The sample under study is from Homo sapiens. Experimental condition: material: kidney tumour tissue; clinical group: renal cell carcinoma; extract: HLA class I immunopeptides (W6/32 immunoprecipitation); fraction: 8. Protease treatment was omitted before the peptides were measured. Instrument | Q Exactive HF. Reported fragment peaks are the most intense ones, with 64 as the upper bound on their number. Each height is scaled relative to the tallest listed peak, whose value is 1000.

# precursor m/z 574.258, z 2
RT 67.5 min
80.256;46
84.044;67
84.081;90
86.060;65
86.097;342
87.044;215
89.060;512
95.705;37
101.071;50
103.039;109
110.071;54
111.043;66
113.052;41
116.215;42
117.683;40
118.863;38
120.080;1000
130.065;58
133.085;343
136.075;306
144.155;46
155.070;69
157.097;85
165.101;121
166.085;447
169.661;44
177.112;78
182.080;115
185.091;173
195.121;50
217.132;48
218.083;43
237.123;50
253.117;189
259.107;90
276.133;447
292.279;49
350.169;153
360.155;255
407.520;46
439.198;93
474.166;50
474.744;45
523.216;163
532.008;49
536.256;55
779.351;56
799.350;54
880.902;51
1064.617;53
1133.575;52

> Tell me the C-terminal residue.
Phenylalanine (F).

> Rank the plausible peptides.
- FQYPFDPSF (99%)

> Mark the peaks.
84.044: immonium Q-NH3, 101.071: immonium Q, 120.080: immonium F, 136.075: immonium Y, 157.097: PS-CO internal, 166.085: y1, 185.091: PS internal, 253.117: y2, 259.107: b2-NH3, 276.133: b2, 350.169: y3, 360.155: PFD internal, 439.198: b3, 523.216: YPFD internal

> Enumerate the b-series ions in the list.
b2 and b3.

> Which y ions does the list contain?
y1, y2 and y3.